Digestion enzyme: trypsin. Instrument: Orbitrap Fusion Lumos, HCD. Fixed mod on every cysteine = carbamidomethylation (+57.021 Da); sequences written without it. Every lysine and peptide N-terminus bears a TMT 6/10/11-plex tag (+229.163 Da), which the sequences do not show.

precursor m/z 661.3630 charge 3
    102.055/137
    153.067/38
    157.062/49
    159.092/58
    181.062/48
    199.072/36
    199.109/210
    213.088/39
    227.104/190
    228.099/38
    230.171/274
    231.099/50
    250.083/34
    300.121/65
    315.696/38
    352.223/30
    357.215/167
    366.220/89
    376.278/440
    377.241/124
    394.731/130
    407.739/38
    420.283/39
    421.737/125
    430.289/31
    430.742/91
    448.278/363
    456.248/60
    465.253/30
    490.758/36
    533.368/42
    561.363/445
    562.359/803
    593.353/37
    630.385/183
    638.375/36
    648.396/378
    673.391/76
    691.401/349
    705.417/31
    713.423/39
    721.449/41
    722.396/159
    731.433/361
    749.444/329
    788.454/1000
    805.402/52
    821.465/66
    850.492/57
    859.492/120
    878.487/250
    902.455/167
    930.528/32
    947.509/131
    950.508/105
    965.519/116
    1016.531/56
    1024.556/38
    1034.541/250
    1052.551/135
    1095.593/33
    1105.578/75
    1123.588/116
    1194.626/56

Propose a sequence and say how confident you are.
- FALSTESSAAPEWK, probability 0.99

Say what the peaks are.
imm. E (102.055); imm. W (159.092); internal PE-CO (199.109); internal TE-H2O (213.088); internal PE (227.104); cleaved tag (230.171); internal TE (231.099); y(1) (376.278); b(1) (377.241); y(4)++ (394.731); a(2) (420.283); y(5)-NH3++ (421.737); b(2) (448.278); a(3) (533.368); b(3) (561.363); y(2) (562.359); b(4)-H2O (630.385); b(4) (648.396); y(3)-H2O (673.391); y(3) (691.401); a(5) (721.449); b(5)-H2O (731.433); b(5) (749.444); y(4) (788.454); a(6) (850.492); y(5) (859.492); b(6) (878.487); y(6) (930.528); b(7)-H2O (947.509); b(7) (965.519); a(8) (1024.556); b(8)-H2O (1034.541); b(8) (1052.551); a(9) (1095.593); b(9)-H2O (1105.578); b(9) (1123.588); b(10) (1194.626)